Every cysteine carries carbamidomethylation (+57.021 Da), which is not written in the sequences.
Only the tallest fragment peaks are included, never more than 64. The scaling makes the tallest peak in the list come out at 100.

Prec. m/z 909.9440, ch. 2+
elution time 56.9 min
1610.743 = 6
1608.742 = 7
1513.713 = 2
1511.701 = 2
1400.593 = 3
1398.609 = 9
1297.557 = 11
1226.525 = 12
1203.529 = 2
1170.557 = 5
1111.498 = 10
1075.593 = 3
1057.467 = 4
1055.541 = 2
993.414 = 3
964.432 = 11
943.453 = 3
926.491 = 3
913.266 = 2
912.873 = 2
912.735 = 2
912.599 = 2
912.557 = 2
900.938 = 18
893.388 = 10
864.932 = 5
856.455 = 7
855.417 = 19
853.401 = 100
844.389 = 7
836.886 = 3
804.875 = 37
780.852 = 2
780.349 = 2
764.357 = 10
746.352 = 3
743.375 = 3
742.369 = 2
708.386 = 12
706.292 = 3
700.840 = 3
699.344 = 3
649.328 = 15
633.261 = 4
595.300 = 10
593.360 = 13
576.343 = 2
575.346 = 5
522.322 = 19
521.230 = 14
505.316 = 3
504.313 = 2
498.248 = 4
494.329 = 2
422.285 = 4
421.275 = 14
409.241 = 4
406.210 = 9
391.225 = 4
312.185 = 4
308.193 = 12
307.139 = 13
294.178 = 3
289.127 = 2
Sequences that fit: {"LPPLTADFAEDKDVCK": "high, 99%"}
Molecular formula: C80H127N19O27S
Share of listed intensity explained: 79%
Bonds covered: 15 of 15
Neutral mass: 1817.873 Da
Ions assigned: [(853.401, "y15^2"), (804.875, "y14^2"), (522.322, "b5"), (900.938, "prec-H2O^2"), (649.328, "y5"), (421.275, "b4"), (521.230, "y4"), (593.360, "b6"), (307.139, "y2"), (1226.525, "y10"), (308.193, "b3"), (708.386, "b7"), (964.432, "y8"), (1297.557, "y11"), (595.300, "internal PPLTAD"), (893.388, "y7"), (764.357, "y6"), (1111.498, "y9"), (1398.609, "y12"), (406.210, "y3"), (844.389, "y15-H2O^2"), (1608.742, "y14"), (1170.557, "b11"), (575.346, "b6-H2O"), (498.248, "internal PLTAD"), (409.241, "internal PPLT"), (746.352, "y6-H2O"), (836.886, "b15^2"), (926.491, "b9"), (1511.701, "y13"), (504.313, "b5-H2O"), (1055.541, "b10"), (494.329, "a5")]

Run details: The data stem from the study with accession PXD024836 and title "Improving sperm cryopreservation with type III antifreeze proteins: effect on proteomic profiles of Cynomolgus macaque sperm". Sample details: organism: Macaca fascicularis; material: sperm. Proteolysis: trypsin. The instrument used was timsTOF Pro.